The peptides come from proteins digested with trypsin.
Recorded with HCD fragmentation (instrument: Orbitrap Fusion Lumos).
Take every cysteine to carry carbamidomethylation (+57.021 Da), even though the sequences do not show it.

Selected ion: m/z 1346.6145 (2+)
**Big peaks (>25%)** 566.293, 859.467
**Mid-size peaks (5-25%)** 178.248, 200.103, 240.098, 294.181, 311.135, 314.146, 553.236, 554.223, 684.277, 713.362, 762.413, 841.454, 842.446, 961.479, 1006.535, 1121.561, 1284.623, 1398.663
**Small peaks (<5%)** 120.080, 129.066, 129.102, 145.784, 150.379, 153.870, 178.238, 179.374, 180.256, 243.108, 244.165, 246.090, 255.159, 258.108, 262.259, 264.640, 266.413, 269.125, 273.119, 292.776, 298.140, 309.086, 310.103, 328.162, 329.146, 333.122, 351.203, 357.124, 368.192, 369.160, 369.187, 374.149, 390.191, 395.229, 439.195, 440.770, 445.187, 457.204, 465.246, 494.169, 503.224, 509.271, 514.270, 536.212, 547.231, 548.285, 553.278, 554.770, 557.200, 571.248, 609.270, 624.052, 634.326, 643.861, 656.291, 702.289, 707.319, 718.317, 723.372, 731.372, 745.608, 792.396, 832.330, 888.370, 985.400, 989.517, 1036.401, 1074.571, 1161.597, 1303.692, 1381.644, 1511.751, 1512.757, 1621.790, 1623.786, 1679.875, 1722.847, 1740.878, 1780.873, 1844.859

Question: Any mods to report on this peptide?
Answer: Yes, modified as follows: oxidation on M9.

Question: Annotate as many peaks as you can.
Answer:
| m/z | ion |
|---|---|
| 859.467 | y(8) |
| 566.293 | y(5) |
| 1006.535 | y(9) |
| 762.413 | y(7) |
| 684.277 | b(6)-H2O |
| 842.446 | y(8)-NH3 |
| 1398.663 | y(12) |
| 240.098 | b(2)-H2O |
| 553.236 | b(5)-H2O |
| 841.454 | y(8)-H2O |
| 311.135 | b(3)-H2O |
| 294.181 | y(2) |
| 554.223 | b(5)-NH3 |
| 314.146 | internal-AQN |
| 1121.561 | y(10) |
| 200.103 | internal-QA |
| 1284.623 | y(11) |
| 328.162 | internal-QAQ |
| 258.108 | b(2) |
| 832.330 | b(7)-NH3 |
| 465.246 | internal-PPVGN |
| 395.229 | y(3) |
| 1512.757 | y(13) M+1 |
| 129.102 | y(1)-H2O |
| 702.289 | b(6) |
| 1511.751 | y(13) |
| 509.271 | y(4) |
| 1621.790 | y(14)-H2O |
| 548.285 | y(5)-H2O |
| 1722.847 | y(15)-CH4SO |
| 246.090 | internal-NM |
| 1381.644 | y(12)-NH3 |
| 374.149 | internal-QNM |
| 243.108 | internal-QN |
| 273.119 | internal-GNT |
| 351.203 | internal-PPVG |
| 333.122 | internal-GM(+15.99)Q |
| 329.146 | b(3) |
| 457.204 | b(4) |
| 989.517 | y(9)-NH3 |
| 439.195 | b(4)-H2O |
| 445.187 | internal-AQNM |
| 571.248 | b(5) |
| 368.192 | internal-PVGN |
| 888.370 | b(8)-H2O |
| 120.080 | immonium F |

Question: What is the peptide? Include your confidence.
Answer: {"EQAQNMFGM(+15.99)QLNYDFPPVGNTFK": "99%"}

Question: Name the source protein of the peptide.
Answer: MBL fold hydrolase (CUB97_10375, A0A2M8M3L0), residues 95 to 117; the same sequence is also encoded elsewhere (other genes: 8).